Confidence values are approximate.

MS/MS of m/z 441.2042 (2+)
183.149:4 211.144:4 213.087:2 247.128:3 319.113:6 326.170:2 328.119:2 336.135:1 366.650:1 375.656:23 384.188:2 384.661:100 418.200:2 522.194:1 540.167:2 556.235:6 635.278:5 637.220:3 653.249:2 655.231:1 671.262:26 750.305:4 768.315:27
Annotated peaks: a2 at 183.149 | b2 at 211.144 | internal PD at 213.087 | y2 at 247.128 | b3 at 326.170 | y6(2+) at 336.135 | b7-18(2+) at 366.650 | b7(2+) at 375.656 | y3 at 384.188 | y7(2+) at 384.661 | internal PDGDH at 522.194 | y5 at 556.235 | b6 at 635.278 | internal PDGDHD at 637.220 | y6-18 at 653.249 | y6 at 671.262 | b7 at 750.305 | y7 at 768.315
Best candidate: LPDGDHDL
Est. probability: 75%
Other contenders: IPDGDHDL - 25%
The sequence fits with Ile and with Leu.

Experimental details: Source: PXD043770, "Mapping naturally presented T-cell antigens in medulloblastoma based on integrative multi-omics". Sample from Homo sapiens. The sample: material: brain tumor tissue; clinical group: medulloblastoma; extract: HLA class I immunoprecipitation (W6/32). A protease was not used on the sample before the peptides were measured. MS2 spectra: CID, acquired on Orbitrap Fusion Lumos.